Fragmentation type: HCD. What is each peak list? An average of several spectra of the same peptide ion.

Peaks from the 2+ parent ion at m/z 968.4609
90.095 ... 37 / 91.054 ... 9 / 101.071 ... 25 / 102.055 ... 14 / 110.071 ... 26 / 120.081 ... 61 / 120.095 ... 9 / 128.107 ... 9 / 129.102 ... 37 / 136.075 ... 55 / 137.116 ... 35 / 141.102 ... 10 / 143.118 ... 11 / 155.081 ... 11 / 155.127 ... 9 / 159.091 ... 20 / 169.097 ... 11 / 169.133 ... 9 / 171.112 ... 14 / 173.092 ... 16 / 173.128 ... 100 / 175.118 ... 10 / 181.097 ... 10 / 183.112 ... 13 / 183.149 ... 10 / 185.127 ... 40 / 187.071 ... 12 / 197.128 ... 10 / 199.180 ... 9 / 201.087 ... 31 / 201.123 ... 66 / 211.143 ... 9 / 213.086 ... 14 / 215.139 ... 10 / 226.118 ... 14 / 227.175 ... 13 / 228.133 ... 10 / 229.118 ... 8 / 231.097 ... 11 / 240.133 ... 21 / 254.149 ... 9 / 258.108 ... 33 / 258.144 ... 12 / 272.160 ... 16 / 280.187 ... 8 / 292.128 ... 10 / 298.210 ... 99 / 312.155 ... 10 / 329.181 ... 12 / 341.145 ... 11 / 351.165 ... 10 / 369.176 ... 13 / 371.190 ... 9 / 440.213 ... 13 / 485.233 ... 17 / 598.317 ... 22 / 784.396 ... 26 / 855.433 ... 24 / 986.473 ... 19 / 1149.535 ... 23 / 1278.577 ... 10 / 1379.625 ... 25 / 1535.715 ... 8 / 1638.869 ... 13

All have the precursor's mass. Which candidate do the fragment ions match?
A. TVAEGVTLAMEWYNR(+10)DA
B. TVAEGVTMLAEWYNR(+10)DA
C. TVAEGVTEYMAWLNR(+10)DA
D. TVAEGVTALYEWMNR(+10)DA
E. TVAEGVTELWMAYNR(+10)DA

Best fit: C
The counts of b and y ions that match are 7 for A, 7 for B, 12 for C, 7 for D and 8 for E.

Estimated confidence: firm
Explained peaks: 173.128 a2 | 201.123 b2 | 136.075 imm. Y | 258.108 internal AEG | 784.396 y6 | 1379.625 y11 | 855.433 y7 | 1149.535 y9 | 598.317 y5 | 240.133 internal GVT-H2O | 159.091 imm. W | 986.473 y8 | 485.233 y4 | 272.160 b3 | 102.055 imm. E | 440.213 b5-H2O | 183.112 b2-H2O | 258.144 internal GVT | 187.071 y2-H2O | 1278.577 y10 | 254.149 b3-H2O | 371.190 y3 | 1535.715 y13